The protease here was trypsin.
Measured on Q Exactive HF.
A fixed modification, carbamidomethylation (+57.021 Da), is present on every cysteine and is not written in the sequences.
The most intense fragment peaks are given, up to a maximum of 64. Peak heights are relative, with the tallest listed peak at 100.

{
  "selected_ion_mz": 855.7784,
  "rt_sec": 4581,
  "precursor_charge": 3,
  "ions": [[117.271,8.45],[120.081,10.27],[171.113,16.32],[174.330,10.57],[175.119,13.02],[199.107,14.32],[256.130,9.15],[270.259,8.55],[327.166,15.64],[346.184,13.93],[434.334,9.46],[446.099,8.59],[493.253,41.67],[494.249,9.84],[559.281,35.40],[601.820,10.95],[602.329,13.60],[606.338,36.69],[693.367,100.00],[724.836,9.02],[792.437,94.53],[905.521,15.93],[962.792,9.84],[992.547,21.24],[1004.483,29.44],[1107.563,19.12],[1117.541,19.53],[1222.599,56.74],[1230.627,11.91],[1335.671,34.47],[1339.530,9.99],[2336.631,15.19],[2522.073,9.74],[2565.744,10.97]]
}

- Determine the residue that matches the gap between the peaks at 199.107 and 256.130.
  A difference of 57.023 is observed; it matches glycine (G), residue mass 57.021.

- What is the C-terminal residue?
  Residue: arginine (R).

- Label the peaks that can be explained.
  y1 +R 175.119, y3 +GN 346.184, y4 +F 493.253, y5 +I 606.338, y6 +S 693.367, y7 +V 792.437, y8 +L 905.521, y9 +S 992.547, y10 +D 1107.563, y11 +D 1222.599, y12 +L 1335.671, b2 +PT 199.107, b3 +G 256.130, b4 +A 327.166, b10 1004.483, b11 +L 1117.541, b11²⁺ 559.281, b12 +L 1230.627, a2 171.113, imm. F 120.081

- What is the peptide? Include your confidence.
  PTGAFGKETDLLLDDSLVSIFGNR
Match confidence: near certain, 99%